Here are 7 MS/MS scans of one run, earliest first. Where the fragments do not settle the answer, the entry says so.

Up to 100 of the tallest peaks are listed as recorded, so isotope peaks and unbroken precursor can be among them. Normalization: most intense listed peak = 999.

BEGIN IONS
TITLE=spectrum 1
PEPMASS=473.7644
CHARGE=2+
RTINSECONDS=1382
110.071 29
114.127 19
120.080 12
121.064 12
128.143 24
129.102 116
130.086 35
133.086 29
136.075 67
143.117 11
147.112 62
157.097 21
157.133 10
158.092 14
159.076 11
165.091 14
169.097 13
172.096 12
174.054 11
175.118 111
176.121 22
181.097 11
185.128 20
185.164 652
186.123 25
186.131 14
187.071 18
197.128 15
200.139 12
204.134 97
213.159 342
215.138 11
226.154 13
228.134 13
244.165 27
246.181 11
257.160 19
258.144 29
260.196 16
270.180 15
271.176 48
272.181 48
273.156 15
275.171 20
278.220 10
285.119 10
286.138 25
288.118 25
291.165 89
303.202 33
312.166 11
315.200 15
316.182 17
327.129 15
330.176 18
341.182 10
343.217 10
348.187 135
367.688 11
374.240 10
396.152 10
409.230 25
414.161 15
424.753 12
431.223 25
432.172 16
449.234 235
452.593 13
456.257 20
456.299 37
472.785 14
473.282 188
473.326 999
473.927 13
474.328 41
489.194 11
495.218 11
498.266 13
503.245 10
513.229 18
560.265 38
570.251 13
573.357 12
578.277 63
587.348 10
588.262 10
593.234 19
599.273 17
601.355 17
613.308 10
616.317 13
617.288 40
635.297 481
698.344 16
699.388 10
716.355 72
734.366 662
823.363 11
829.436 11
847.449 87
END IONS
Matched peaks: 147.112 y1, 204.134 y2, 291.165 y3, 348.187 y4, 449.234 y5, 578.277 y6, 635.297 y7, 734.366 y8, 367.688 y8(2+), 847.449 y9, 213.159 b2, 129.102 y1-H2O, 130.086 y1-NH3, 186.123 y2-H2O, 273.156 y3-H2O, 330.176 y4-H2O, 431.223 y5-H2O, 560.265 y6-H2O, 617.288 y7-H2O, 716.355 y8-H2O, 829.436 y9-H2O, 185.164 a2, 157.097 int. VG, 159.076 int. TG, 187.071 int. GE, 270.180 int. LVG, 286.138 int. VGE, 288.118 int. GET
Possible sequences:
1) VLVGETGSGK [high, 99%]
Mods: none
Formula: C40H71N11O15
Protein: ATP-dependent RNA helicase DHX15 (DHX15, O43143)
Organism: Homo sapiens
Residues whose order the peaks leave open: none

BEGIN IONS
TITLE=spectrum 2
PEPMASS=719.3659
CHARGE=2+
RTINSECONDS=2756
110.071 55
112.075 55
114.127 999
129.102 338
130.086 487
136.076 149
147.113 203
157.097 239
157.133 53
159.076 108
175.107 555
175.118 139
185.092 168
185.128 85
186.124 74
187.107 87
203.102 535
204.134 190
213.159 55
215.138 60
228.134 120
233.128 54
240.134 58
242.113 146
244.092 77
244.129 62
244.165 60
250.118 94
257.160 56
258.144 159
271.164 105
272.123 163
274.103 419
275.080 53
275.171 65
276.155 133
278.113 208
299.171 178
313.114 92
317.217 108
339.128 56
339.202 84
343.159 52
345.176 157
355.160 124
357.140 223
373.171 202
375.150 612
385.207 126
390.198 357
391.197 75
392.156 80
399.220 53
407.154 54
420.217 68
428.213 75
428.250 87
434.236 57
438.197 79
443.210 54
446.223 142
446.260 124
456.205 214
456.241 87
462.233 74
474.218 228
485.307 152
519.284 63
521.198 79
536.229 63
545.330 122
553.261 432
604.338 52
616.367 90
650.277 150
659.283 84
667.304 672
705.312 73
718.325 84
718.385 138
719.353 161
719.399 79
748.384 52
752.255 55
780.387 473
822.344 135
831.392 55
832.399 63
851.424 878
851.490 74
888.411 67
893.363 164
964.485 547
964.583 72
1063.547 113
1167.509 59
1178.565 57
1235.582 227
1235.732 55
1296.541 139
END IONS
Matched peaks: 147.113 y1, 276.155 y2, 390.198 y3, 553.261 y4, 667.304 y5, 780.387 y6, 851.424 y7, 203.102 b2, 375.150 b4, 474.218 b5, 129.102 y1-H2O, 130.086 y1-NH3, 258.144 y2-H2O, 373.171 y3-NH3, 536.229 y4-NH3, 650.277 y5-NH3, 185.092 b2-H2O, 242.113 b3-H2O, 357.140 b4-H2O, 456.205 b5-H2O, 175.107 a2, 446.223 a5, 157.133 int. IA-CO, 159.076 int. TG, 185.128 int. IA, 213.159 int. VI, 228.134 int. IN, 244.092 int. NE, 250.118 int. NY-CO, 272.123 int. GDV, 274.103 int. TGD, 278.113 int. NY, 299.171 int. AIN, 385.207 int. GDVI, 391.197 int. INY, 392.156 int. NYN, 399.220 int. DVIA, 407.154 int. YNE, 462.233 int. AINY, 521.198 int. NYNE, 136.076 Imm-Y
Possible sequences:
1) TTGDVIAINYNEK [high, 99%]
Mods: none
Formula: C62H100N16O23
Protein: Ubiquitin recognition factor in ER-associated degradation protein 1 (UFD1, Q92890)
Organism: Homo sapiens
Residues whose order the peaks leave open: G3-D4

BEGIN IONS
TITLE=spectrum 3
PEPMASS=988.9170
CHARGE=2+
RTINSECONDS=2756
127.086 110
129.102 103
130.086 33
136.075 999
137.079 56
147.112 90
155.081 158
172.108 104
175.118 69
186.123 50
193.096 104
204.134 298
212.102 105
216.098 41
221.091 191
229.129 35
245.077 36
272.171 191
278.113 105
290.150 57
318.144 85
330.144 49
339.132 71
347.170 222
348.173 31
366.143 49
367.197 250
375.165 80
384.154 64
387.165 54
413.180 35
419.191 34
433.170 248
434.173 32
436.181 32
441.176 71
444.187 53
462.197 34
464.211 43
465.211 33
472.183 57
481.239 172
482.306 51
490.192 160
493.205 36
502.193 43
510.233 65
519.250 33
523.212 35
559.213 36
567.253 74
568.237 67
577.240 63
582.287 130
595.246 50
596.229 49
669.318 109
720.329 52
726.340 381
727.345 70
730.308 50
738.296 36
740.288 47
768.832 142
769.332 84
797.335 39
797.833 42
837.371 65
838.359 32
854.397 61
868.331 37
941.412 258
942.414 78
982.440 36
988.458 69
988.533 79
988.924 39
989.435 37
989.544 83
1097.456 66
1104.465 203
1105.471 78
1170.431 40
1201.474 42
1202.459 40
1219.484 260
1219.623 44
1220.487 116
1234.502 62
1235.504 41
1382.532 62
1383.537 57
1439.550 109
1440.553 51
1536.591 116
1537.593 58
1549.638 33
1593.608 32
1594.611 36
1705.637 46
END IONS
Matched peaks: 147.112 y1, 204.134 y2, 367.197 y3, 481.239 y4, 582.287 y5, 669.318 y6, 726.340 y7, 854.397 y8, 768.832 y14(2+), 797.335 y15(2+), 221.091 b2, 384.154 b3, 441.176 b4, 595.246 b6, 129.102 y1-H2O, 130.086 y1-NH3, 186.123 y2-H2O, 464.211 y4-NH3, 837.371 y8-NH3, 366.143 b3-H2O, 577.240 b6-H2O, 1593.608 b15-NH3, 193.096 a2, 413.180 a4, 567.253 a6, 127.086 int. GP-CO, 155.081 int. GP, 212.102 int. GPG, 216.098 int. SQ, 278.113 int. NY, 318.144 int. YGP, 375.165 int. GYGP, 433.170 int. PGYD, 436.181 int. YSQG, 136.075 Imm-Y, 137.079 Imm-Y iso1, 434.173 int. PGYD iso1, 727.345 y7 iso1, 769.332 y14(2+) iso1, 797.833 y15(2+) iso1, 1594.611 b15-NH3 iso1
Possible sequences:
1) YGYGPGYDYSQGSTNYGK [high, 99%]
Mods: none
Formula: C89H117N21O31
Protein: Heterogeneous nuclear ribonucleoprotein A/B (HNRNPAB, Q99729)
Organism: Homo sapiens
Residues whose order the peaks leave open: Y1-G2, P5-G6, Y7-S10

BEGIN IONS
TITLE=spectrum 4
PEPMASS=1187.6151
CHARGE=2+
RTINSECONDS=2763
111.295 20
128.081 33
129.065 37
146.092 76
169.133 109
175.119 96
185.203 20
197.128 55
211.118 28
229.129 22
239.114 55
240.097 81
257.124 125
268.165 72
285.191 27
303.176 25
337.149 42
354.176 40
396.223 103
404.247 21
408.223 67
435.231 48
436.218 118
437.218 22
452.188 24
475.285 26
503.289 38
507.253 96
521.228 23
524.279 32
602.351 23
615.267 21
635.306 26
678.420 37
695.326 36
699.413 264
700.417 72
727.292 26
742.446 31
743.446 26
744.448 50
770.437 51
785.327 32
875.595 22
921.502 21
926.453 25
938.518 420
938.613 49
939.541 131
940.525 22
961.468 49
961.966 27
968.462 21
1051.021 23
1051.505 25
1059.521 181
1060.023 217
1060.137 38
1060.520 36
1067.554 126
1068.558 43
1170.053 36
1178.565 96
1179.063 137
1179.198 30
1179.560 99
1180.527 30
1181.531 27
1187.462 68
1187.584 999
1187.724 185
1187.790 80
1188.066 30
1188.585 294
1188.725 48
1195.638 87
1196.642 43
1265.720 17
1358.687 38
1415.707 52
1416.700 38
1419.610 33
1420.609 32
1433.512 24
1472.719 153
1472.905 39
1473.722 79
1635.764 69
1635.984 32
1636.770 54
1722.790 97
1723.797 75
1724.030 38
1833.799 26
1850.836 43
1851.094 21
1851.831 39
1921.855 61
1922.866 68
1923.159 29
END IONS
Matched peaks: 175.119 y1, 303.176 y2, 503.289 y4, 602.351 y5, 699.413 y6, 770.437 y7, 257.124 b2, 354.176 b3, 524.279 b5, 921.502 y9-NH3, 1051.021 y20-NH3(2+), 239.114 b2-H2O, 240.097 b2-NH3, 337.149 b3-NH3, 435.231 b4-H2O, 436.218 b4-NH3, 507.253 b5-NH3, 635.306 b6-NH3, 229.129 a2, 268.165 int. PVA, 396.223 int. QPVA, 437.218 b4-NH3 iso1, 700.417 y6 iso1
Possible sequences:
1) QQPVAQSYGGYKEPAAPVSIQR [fairly high, 90%]
Mods: none
Formula: C105H164N30O33
Protein: LIM and SH3 domain protein 1 (LASP1, Q14847)
Organism: Homo sapiens
Residues whose order the peaks leave open: V4-A5, Q6-A15, S19-I20

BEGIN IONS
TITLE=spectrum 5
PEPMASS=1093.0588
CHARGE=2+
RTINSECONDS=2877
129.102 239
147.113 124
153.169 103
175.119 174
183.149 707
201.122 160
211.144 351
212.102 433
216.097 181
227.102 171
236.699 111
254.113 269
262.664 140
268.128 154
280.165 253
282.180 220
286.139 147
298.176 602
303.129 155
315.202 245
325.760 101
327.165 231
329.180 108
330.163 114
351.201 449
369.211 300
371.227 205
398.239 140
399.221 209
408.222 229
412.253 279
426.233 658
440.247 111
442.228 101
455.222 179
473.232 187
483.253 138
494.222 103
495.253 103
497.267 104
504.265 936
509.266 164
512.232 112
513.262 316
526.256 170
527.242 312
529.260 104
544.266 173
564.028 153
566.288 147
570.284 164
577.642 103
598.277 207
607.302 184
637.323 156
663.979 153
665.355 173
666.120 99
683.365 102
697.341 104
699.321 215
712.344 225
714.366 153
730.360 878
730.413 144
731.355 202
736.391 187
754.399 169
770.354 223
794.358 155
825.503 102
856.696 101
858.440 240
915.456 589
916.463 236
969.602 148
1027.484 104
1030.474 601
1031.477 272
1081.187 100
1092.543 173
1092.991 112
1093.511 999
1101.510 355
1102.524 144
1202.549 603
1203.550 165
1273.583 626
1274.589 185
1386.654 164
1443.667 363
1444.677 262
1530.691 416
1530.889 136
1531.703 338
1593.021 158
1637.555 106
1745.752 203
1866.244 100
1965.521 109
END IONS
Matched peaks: 504.265 y5, 730.360 y7, 327.165 b4, 440.247 b5, 201.122 y2-H2O, 712.344 y7-H2O, 212.102 b3-H2O, 509.266 b6-H2O, 637.323 b7-H2O, 412.253 a5
Possible sequences:
1) ASAPLSQSGLATANGKPEPTSIS at M+1 [low, 40%]
2) ASAPLSQSGLATAN[Deamidated]GKPEPTSIS [very low, 15%]

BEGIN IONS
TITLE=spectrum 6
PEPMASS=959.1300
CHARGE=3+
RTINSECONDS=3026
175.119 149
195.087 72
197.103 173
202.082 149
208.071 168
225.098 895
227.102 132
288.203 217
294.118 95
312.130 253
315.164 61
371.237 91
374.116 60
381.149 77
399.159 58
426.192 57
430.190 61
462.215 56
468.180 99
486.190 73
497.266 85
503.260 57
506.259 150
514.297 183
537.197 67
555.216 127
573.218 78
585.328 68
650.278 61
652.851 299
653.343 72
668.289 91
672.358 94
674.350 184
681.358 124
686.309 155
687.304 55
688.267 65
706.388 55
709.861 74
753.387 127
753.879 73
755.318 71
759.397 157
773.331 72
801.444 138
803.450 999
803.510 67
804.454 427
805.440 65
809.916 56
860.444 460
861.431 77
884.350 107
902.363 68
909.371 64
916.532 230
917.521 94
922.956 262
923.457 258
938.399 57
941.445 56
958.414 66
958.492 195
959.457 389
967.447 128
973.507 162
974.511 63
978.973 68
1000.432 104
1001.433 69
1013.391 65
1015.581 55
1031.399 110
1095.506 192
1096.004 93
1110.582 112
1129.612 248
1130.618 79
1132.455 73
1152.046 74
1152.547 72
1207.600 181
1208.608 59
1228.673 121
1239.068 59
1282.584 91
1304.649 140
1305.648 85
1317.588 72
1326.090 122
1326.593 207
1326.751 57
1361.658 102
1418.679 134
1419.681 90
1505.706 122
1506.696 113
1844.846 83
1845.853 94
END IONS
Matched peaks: 175.119 y1, 288.203 y2, 514.297 y4, 585.328 y5, 672.358 y6, 759.397 y7, 860.444 y8, 973.507 y9, 1110.582 y10, 652.851 y12(2+), 681.358 y13(2+), 709.861 y14(2+), 753.387 y15(2+), 809.916 y16(2+), 922.956 y18(2+), 225.098 b2, 312.130 b3, 399.159 b4, 486.190 b5, 573.218 b6, 686.309 b7, 773.331 b8, 902.363 b9, 497.266 y4-NH3, 978.973 y19-NH3(2+), 294.118 b3-H2O, 381.149 b4-H2O, 468.180 b5-H2O, 555.216 b6-H2O, 668.289 b7-H2O, 755.318 b8-H2O, 197.103 a2, 202.082 int. SGG, 315.164 int. LSGG, 923.457 y18(2+) iso1, 974.511 y9 iso1
Possible sequences:
1) SHSSSSLSEEPELSGGPPHITSSAPELR [high, 99%]
Mods: none
Formula: C120H191N35O47
Protein: Extended synaptotagmin-1 (ESYT1, Q9BSJ8)
Organism: Homo sapiens
Residues whose order the peaks leave open: S1-H2, P11-E12, P25-E26

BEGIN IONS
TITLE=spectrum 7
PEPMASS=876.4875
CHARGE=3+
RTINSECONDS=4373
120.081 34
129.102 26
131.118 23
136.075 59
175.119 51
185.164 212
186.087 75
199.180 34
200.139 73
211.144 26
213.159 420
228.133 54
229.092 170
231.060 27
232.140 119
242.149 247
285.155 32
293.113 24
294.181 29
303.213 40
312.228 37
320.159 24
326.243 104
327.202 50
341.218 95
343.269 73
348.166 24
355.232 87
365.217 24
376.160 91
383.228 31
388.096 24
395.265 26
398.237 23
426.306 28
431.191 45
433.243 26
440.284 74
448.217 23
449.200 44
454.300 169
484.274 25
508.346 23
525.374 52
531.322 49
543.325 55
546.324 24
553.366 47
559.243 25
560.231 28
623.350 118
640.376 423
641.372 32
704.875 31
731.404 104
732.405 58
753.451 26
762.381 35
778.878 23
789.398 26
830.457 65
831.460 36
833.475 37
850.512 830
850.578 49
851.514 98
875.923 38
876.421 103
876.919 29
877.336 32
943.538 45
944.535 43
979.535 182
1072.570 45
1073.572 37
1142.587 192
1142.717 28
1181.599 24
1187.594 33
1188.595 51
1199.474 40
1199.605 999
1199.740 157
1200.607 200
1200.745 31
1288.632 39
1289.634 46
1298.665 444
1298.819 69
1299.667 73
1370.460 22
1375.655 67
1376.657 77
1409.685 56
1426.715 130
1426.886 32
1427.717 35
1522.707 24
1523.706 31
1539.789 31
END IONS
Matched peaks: 175.119 y1, 232.140 y2, 543.325 y5, 640.376 y6, 850.512 y8, 623.350 y6-NH3, 704.875 y13-H2O(2+), 285.155 int. QVG, 320.159 int. VGY, 326.243 int. VLI, 341.218 int. IQV, 355.232 int. LIQ, 398.237 int. IQVG, 448.217 int. QVGY, 449.200 int. VGYE, 454.300 int. VLIQ, 136.075 Imm-Y, 851.514 y8 iso1
Possible sequences:
1) QPLM[Oxidation]YVKVLIQVGYEPLPPTIGR [fairly high, 85%]
Mods: oxidation on M4
Formula: C123H199N29O32S
Protein: Mitochondrial carrier homolog 2 (MTCH2, Q9Y6C9)
Organism: Homo sapiens
Residues whose order the peaks leave open: Q1-E15, P16-L17, P19-I21

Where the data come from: organism=Homo sapiens. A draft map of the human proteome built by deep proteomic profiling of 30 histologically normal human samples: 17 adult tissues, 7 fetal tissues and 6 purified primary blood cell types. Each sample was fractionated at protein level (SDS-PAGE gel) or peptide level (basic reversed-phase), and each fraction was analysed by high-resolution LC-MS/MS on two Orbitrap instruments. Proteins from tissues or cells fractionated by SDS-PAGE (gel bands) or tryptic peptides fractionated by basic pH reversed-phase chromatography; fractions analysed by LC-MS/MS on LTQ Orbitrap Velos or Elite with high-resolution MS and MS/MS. Sample details: clinical group: histologically normal; time: adult; material: CD8+ T cells; extract: basic reversed-phase peptide fractionation; method: basic reversed-phase fractionation, LTQ Orbitrap Elite; fraction: 02. Fragmentation = HCD.